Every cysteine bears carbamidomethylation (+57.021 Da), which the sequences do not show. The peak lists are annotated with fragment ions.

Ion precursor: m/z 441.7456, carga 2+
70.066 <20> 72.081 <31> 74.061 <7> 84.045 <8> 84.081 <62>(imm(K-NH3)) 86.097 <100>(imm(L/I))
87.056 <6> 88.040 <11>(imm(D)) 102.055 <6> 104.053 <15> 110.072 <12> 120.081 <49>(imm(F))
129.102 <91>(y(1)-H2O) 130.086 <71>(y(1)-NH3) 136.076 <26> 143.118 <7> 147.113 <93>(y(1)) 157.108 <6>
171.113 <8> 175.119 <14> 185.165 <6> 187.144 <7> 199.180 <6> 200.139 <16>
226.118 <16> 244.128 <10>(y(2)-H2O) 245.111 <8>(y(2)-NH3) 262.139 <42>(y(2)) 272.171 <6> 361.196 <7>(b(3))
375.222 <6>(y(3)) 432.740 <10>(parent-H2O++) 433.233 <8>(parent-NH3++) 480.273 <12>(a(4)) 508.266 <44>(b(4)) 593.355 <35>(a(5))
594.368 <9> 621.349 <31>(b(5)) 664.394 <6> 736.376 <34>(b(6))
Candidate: RFGFLDK
Reliability: good, 95%
Precursor mass error: +0.8 ppm | Explained intensity: 75% | Measured neutral mass: 881.477 Da | Residues the ladder does not order: R1-G3

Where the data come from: Digestion: trypsin.